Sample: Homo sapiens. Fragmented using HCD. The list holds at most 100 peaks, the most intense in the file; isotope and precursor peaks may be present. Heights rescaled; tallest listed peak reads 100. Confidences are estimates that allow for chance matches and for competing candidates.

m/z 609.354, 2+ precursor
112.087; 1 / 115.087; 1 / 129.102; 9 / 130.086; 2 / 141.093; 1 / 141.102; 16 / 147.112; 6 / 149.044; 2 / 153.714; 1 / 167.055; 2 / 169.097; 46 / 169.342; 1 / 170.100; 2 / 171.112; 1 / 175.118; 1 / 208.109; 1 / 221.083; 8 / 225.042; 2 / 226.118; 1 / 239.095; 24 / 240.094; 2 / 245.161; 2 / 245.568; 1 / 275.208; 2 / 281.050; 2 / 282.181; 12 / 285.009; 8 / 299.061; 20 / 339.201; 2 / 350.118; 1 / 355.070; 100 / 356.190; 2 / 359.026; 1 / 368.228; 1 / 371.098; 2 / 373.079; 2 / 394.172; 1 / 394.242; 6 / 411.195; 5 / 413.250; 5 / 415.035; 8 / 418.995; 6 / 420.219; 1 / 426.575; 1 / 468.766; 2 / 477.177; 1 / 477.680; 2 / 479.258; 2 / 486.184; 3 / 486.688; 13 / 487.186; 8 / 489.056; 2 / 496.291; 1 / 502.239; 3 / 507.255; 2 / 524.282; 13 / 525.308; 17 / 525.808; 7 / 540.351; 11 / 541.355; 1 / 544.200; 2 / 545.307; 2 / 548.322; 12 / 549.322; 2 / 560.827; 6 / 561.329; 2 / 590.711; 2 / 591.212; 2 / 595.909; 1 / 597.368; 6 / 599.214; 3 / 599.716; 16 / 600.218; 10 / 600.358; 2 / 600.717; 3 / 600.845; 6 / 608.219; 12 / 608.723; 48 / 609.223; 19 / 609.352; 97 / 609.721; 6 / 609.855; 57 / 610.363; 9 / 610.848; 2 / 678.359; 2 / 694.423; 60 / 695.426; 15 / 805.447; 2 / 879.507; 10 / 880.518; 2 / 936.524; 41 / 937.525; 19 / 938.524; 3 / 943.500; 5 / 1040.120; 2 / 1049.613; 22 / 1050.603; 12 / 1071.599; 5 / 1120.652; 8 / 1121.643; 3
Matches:
1. PAIGGQPGPPAKK (99%)
Mods: none
Elemental formula: C55H92N16O15
Protein: Protein Daple (CCDC88C, Q9P219)
Protein positions: 1707-1719
Taxon: Homo sapiens
Observed mass: 1216.693 Da
Order taken from the database: G5-Q6, P9-A11
Peak identities:
- y1-18, 129.102
- y1-17, 130.086
- a2, 141.102
- y1, 147.112
- b2, 169.097
- b2 M+1, 170.100
- int. IG, 171.112
- int. QP, 226.118
- y2, 275.208
- b3, 282.181
- b4, 339.201
- int. IGGQ, 356.190
- int. PPAK, 394.242
- y10^2, 468.766
- a6, 496.291
- b6-17, 507.255
- b6, 524.282
- y11^2, 525.308
- y11^2 M+1, 525.808
- y5, 540.351
- y5 M+1, 541.355
- int. PGPPAK, 548.322
- int. PGPPAK M+1, 549.322
- y12^2, 560.827
- y12^2 M+1, 561.329
- y6, 597.368
- precursor-17^2, 600.845
- precursor^2, 609.352
- precursor^2 M+1, 609.855
- b8, 678.359
- y7, 694.423
- y7 M+1, 695.426
- y8-17, 805.447
- y9, 879.507
- y9 M+1, 880.518
- y10, 936.524
- y10 M+1, 937.525
- y10 M+2, 938.524
- b11, 943.500
- y11, 1049.613
- b12, 1071.599
- y12, 1120.652